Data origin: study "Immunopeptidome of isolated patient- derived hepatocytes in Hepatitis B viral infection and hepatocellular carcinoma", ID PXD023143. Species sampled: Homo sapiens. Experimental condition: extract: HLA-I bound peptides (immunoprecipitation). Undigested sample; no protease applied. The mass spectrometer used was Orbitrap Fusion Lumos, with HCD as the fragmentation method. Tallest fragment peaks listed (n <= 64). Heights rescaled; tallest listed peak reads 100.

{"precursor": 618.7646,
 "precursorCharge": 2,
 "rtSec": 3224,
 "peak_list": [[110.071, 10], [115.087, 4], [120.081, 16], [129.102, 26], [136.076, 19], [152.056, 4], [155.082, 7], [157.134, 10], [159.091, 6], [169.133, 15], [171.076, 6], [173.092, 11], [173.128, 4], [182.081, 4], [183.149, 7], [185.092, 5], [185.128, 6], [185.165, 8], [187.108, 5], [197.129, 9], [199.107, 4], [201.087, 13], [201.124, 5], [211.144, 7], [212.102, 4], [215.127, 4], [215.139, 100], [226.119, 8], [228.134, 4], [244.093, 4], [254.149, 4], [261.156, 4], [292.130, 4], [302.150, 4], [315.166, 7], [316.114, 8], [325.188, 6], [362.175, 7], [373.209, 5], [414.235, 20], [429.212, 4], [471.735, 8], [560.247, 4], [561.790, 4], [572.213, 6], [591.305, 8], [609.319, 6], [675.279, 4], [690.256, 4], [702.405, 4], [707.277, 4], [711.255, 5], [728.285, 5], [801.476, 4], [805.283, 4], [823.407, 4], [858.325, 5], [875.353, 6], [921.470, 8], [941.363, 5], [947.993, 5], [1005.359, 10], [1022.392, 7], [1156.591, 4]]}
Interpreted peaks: {"Imm-F": 120.08, "a2": 173.09, "y2-H2O": 197.13, "b2": 201.09, "y2": 215.14, "b3": 316.11, "y3": 362.18, "int PSNNF": 560.25, "b7-NH3": 711.26, "b7": 728.29, "b8-NH3": 858.33, "b8": 875.35, "b9-NH3": 1005.36, "b9": 1022.39}
Best match: AEDPSNNFM[Oxidation]PV 0.99
Modified residues: oxidation on M9; Precursor mass error: +1.4 ppm; Matched intensity: 39%; Bond coverage: 5 of 10; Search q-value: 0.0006; Protein: Methylcrotonoyl-CoA carboxylase subunit alpha, mitochondrial (MCCC1, Q96RQ3); Protein positions: 388-398; Organism: Homo sapiens; Order not fixed by the main ion series: A1-E2, P4-N7, P10-V11